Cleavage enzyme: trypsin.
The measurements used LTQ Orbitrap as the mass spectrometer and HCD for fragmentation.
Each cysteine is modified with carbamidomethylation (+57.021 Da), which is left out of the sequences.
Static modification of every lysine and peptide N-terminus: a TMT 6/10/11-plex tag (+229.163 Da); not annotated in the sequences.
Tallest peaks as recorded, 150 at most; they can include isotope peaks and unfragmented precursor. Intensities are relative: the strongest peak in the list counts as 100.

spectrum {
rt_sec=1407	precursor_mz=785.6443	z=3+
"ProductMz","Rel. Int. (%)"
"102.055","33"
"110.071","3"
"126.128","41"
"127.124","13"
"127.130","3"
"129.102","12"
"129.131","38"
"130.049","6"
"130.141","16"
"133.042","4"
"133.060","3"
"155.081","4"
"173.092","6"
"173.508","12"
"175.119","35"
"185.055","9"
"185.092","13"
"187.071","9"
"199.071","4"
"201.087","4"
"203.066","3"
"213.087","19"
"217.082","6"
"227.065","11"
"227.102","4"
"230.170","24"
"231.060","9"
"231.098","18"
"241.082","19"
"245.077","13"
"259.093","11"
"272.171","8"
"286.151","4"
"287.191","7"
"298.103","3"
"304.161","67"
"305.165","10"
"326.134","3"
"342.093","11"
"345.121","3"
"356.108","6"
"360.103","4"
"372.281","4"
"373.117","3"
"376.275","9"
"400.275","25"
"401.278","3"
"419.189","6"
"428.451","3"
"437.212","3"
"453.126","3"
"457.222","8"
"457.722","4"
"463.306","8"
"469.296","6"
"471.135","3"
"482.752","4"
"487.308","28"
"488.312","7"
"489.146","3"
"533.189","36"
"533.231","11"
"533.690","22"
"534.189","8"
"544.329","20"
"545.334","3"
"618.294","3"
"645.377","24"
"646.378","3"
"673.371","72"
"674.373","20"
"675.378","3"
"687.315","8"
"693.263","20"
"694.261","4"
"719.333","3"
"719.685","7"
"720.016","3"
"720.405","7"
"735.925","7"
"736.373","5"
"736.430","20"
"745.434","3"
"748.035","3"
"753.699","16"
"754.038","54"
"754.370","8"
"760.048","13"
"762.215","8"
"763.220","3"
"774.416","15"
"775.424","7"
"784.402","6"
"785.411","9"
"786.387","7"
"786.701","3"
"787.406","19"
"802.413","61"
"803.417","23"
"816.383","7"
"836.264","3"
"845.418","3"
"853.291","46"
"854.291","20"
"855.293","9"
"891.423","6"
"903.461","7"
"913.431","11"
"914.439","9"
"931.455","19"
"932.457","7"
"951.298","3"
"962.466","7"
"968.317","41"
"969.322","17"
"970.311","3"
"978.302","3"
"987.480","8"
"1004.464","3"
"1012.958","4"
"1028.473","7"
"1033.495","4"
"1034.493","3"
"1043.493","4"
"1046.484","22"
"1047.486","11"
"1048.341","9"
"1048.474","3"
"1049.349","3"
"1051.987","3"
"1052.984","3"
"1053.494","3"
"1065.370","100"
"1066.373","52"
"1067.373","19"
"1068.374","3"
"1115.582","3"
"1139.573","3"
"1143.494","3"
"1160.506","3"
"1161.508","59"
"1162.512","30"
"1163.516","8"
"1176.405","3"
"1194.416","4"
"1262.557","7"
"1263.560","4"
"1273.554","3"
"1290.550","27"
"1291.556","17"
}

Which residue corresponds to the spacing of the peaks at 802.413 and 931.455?
Gap: 129.042 | Match: glutamate (E) | Residue mass: 129.043

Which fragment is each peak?
175.119 y1 +R; 304.161 y2 +E; 419.189 y3 +D; 533.231 y4 +N; 693.263 y5 +C; 853.291 y6 +C; 968.317 y7 +D; 1065.370 y8 +P; 533.189 y8++; 1194.416 y9 +E; 287.191 b1 +G; 400.275 b2 +L; 487.308 b3 +S; 544.329 b4 +G; 673.371 b5 +E; 802.413 b6 +E; 931.455 b7 +E; 1046.484 b8 +D; 1161.508 b9 +D; 1290.550 b10 +E; 286.151 y2-H2O; 836.264 y6-NH3; 951.298 y7-NH3; 1048.341 y8-NH3; 1176.405 y9-H2O; 469.296 b3-H2O; 1028.473 b8-H2O; 1143.494 b9-H2O; 372.281 a2; 645.377 a5; 774.416 a6; 903.461 a7; 1262.557 a10; 185.092 int(PD-CO); 187.071 int(GE); 203.066 int(DD-CO); 213.087 int(PD); 217.082 int(ED-CO); 227.065 int(ED-H2O); 227.102 int(EP); 231.060 int(DD); 231.098 int(EE-CO); 241.082 int(EE-H2O); 245.077 int(ED); 259.093 int(EE); 342.093 int(EDD-H2O); 360.103 int(EDD); 373.117 int(PDC); 489.146 int(EEDD); 762.215 int(PDCCND); 102.055 imm E; 133.042 imm C(cam); 230.170 whole tag; 126.128 tag reporter; 127.124 tag reporter; 127.130 tag reporter; 129.131 tag reporter; 130.141 tag reporter; 305.165 y2 isotope; 401.278 b2 isotope; 488.312 b3 isotope; 533.690 y8++ isotope; 534.189 y8++ 2nd isotope; 545.334 b4 isotope; 646.378 a5 isotope; 674.373 b5 isotope; 675.378 b5 2nd isotope; 694.261 y5 isotope; 763.220 int(PDCCND) isotope; 775.424 a6 isotope; 803.417 b6 isotope; 854.291 y6 isotope; 855.293 y6 2nd isotope; 932.457 b7 isotope; 969.322 y7 isotope; 1047.486 b8 isotope; 1049.349 y8-NH3 isotope; 1066.373 y8 isotope; 1067.373 y8 2nd isotope; 1068.374 y8 3rd isotope; 1162.512 b9 isotope; 1163.516 b9 2nd isotope; 1263.560 a10 isotope; 1291.556 b10 isotope

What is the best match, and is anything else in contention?
1. GLSGEEEDDEPDCCNDER (very strong, 99%)

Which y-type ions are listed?
y1, y2, y3, y4, y5, y6, y7, y8 and y9.